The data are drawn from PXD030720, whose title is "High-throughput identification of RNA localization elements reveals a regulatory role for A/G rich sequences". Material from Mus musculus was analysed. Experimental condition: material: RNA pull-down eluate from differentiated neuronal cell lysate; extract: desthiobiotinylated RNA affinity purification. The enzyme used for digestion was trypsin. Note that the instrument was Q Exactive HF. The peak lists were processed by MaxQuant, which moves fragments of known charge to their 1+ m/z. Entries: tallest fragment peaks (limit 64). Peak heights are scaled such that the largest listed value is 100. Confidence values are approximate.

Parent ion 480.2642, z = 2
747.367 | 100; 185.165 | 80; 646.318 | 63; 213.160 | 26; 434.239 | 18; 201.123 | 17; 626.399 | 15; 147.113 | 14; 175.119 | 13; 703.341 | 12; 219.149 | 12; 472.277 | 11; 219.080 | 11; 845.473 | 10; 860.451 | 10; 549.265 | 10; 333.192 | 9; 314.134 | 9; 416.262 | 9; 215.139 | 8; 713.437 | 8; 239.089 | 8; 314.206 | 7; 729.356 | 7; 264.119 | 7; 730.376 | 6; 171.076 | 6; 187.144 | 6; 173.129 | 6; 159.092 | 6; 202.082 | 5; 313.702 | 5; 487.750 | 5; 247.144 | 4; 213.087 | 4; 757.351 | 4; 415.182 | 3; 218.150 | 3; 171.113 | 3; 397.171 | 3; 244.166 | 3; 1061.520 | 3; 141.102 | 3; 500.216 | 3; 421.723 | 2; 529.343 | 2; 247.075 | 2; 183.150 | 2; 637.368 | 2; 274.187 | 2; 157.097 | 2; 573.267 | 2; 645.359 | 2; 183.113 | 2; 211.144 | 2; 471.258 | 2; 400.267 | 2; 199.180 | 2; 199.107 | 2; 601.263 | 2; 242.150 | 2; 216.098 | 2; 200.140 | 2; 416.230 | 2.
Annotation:
  147.113 y1
  333.192 y2
  434.239 y3
  549.265 y4
  646.318 y5
  747.367 y6
  860.451 y7
  213.160 b2
  314.206 b3
  416.230 y3-H2O
  729.356 y6-H2O
  421.723 y7-H2O^2
  185.165 a2
  471.258 precursor-H2O^2
  171.113 int TP-CO
  187.144 int IT-CO
  199.107 int TP
  213.087 int PD
  215.139 int IT
  314.134 int TPD
  415.182 int TPDT
  500.216 int PDTW
  159.092 Imm-W
Best hit: VITPDTWK
Est. probability: 0.99
Modifications: none | Monoisotopic mass: 958.5124 Da | Error: +1.5 ppm | Intensity explained: 64% | Source protein: Cysteine-rich PDZ-binding protein (Cript, O70333) | Protein's organism: Mus musculus | Precursor neutral mass: 958.514 Da